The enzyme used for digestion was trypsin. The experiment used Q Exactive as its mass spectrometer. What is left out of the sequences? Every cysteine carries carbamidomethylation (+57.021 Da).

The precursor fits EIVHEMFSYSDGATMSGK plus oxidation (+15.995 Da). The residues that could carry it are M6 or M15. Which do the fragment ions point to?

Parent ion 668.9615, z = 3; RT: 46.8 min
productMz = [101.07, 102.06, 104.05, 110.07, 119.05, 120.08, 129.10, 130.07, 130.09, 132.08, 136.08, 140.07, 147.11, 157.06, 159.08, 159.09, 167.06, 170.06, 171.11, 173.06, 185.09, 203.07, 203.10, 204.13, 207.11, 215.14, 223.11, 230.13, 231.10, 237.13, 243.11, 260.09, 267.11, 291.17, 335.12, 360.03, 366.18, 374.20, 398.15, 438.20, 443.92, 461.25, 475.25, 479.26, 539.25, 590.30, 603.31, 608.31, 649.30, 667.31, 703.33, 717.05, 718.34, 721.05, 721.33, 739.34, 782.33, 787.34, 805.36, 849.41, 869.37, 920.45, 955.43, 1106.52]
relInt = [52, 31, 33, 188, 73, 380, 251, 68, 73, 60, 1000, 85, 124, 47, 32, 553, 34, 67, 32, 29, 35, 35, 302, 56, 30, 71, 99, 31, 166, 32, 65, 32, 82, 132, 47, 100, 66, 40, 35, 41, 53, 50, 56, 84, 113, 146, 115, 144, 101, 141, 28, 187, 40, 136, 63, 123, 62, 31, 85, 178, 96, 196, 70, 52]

Fits M15, not M6: y5 at 539.25, y7 at 667.31 and b6 at 739.34. It sits on M15: EIVHEMFSYSDGATM(ox)SGK.

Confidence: very strong, 99%
Peak annotations:
102.06	a1
104.05	imm. M
110.07	imm. H
120.08	imm. F
129.10	y1-H2O
130.09	y1-NH3
136.08	imm. Y
147.11	y1
173.06	DG internal
203.07	SD internal
204.13	y2
215.14	a2
237.13	VH internal
260.09	SDG internal
267.11	HE internal
291.17	y3
366.18	VHE internal
374.20	y4-CH4SO
438.20	y4
461.25	b4-H2O
475.25	y5-CH4SO
479.26	b4
539.25	y5
590.30	b5-H2O
603.31	y7-CH4SO
608.31	b5
649.30	y7-H2O
667.31	y7
718.34	y8-CH4SO
721.33	b6-H2O
739.34	b6
782.33	y8
805.36	y9-CH4SO
869.37	y9
955.43	b8-H2O